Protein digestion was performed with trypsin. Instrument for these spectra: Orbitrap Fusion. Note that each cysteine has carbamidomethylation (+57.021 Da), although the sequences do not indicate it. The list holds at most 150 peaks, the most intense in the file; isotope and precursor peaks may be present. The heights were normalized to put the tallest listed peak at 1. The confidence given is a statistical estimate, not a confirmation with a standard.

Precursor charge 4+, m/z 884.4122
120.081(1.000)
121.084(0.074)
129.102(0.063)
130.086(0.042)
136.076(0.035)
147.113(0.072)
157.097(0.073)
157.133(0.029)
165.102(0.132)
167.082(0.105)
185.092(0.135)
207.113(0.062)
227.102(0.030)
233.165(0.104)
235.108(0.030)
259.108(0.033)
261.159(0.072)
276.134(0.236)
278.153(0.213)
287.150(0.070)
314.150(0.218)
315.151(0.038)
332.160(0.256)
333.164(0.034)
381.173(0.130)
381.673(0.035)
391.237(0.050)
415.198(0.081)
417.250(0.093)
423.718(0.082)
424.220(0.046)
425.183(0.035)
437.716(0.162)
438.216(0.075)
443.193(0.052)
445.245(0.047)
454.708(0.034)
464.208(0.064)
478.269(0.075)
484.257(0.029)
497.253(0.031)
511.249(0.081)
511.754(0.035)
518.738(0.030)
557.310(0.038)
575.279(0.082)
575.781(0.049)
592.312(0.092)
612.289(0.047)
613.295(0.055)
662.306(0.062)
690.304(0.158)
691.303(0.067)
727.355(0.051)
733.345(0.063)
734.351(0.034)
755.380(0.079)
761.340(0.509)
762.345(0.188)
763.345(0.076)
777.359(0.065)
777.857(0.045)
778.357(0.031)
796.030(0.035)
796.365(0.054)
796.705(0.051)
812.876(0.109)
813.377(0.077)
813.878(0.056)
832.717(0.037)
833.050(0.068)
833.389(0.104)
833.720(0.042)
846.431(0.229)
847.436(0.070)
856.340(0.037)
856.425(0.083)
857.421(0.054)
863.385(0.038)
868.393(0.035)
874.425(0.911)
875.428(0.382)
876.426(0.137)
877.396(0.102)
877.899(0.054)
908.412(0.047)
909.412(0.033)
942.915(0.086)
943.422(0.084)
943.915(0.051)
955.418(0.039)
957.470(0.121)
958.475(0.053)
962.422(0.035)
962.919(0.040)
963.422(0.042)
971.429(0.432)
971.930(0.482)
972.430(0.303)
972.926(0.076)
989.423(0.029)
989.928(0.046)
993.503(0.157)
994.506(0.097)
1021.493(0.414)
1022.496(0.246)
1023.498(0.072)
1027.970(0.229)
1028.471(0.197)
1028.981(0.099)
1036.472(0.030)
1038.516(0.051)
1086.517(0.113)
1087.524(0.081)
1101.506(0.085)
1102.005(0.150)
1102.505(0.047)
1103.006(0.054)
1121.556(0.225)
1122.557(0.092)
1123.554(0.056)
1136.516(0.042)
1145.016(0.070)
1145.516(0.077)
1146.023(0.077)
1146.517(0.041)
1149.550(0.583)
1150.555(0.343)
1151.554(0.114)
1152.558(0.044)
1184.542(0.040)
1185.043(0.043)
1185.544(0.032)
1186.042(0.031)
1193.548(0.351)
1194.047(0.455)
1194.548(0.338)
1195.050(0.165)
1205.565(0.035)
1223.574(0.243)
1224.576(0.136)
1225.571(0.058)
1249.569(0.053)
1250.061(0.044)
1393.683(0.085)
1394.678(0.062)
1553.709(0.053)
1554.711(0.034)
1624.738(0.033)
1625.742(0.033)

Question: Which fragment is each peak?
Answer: 147.113 y1, 278.153 y2, 391.237 y3, 478.269 y4, 592.312 y5, 755.380 y6, 856.425 y7, 957.470 y8, 1086.517 y9, 1223.574 y10, 612.289 y10 2+, 1393.683 y12, 1553.709 y13, 777.359 y13 2+, 1624.738 y14, 812.876 y14 2+, 877.396 y15 2+, 942.915 y16 2+, 971.429 y17 2+, 1027.970 y18 2+, 1101.506 y19 2+, 1145.016 y20 2+, 1193.548 y21 2+, 796.030 y21 3+, 464.208 b3, 690.304 b5, 761.340 b6, 381.173 b6 2+, 874.425 b7, 437.716 b7 2+, 1021.493 b8, 511.249 b8 2+, 1149.550 b9, 575.279 b9 2+, 129.102 y1-H2O, 130.086 y1-NH3, 1205.565 y10-H2O, 868.393 y15-H2O 2+, 962.422 y17-H2O 2+, 1136.516 y20-NH3 2+, 1184.542 y21-H2O 2+, 287.150 b2-NH3, 662.306 a5, 733.345 a6, 846.431 a7, 993.503 a8, 1121.556 a9, 157.097 int(PS-CO), 167.082 int(PS-H2O), 185.092 int(PS), 207.113 int(SF-CO), 227.102 int(PE), 233.165 int(LF-CO), 235.108 int(SF), 261.159 int(LF), 276.134 int(FQ), 314.150 int(PSF-H2O), 332.160 int(PSF), 445.245 int(PSFL), 120.081 imm. F, 136.076 imm. Y, 121.084 imm. F M+1, 315.151 int(PSF-H2O) M+1, 333.164 int(PSF) M+1, 381.673 b6 2+ M+1, 438.216 b7 2+ M+1, 511.754 b8 2+ M+1, 575.781 b9 2+ M+1, 691.303 b5 M+1, 734.351 a6 M+1, 762.345 b6 M+1, 763.345 b6 M+2, 777.857 y13 2+ M+1, 778.357 y13 2+ M+2, 796.365 y21 3+ M+1, 796.705 y21 3+ M+2, 813.377 y14 2+ M+1, 813.878 y14 2+ M+2, 847.436 a7 M+1, 857.421 y7 M+1, 875.428 b7 M+1, 876.426 b7 M+2, 877.899 y15 2+ M+1, 943.422 y16 2+ M+1, 943.915 y16 2+ M+2, 958.475 y8 M+1, 962.919 y17-H2O 2+ M+1, 963.422 y17-H2O 2+ M+2, 971.930 y17 2+ M+1, 972.430 y17 2+ M+2, 972.926 y17 2+ M+3, 994.506 a8 M+1, 1022.496 b8 M+1, 1023.498 b8 M+2, 1028.471 y18 2+ M+1, 1028.981 y18 2+ M+2, 1087.524 y9 M+1, 1102.005 y19 2+ M+1, 1102.505 y19 2+ M+2, 1103.006 y19 2+ M+3, 1122.557 a9 M+1, 1123.554 a9 M+2, 1145.516 y20 2+ M+1, 1146.023 y20 2+ M+2, 1146.517 y20 2+ M+3, 1150.555 b9 M+1, 1151.554 b9 M+2, 1152.558 b9 M+3, 1185.043 y21-H2O 2+ M+1, 1185.544 y21-H2O 2+ M+2, 1186.042 y21-H2O 2+ M+3, 1194.047 y21 2+ M+1, 1194.548 y21 2+ M+2, 1195.050 y21 2+ M+3, 1224.576 y10 M+1, 1225.571 y10 M+2, 1394.678 y12 M+1, 1554.711 y13 M+1, 1625.742 y14 M+1

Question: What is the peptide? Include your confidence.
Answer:
#1 FRCPEALFQPSFLGMEACGIHETTYNSIMK - 0.99

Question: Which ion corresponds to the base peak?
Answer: m/z 120.081: imm. F, the immonium ion of phenylalanine.

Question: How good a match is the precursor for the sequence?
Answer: We calculate m/z 884.4133, so the error is -1.2 ppm.

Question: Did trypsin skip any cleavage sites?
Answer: 1 missed: after R2.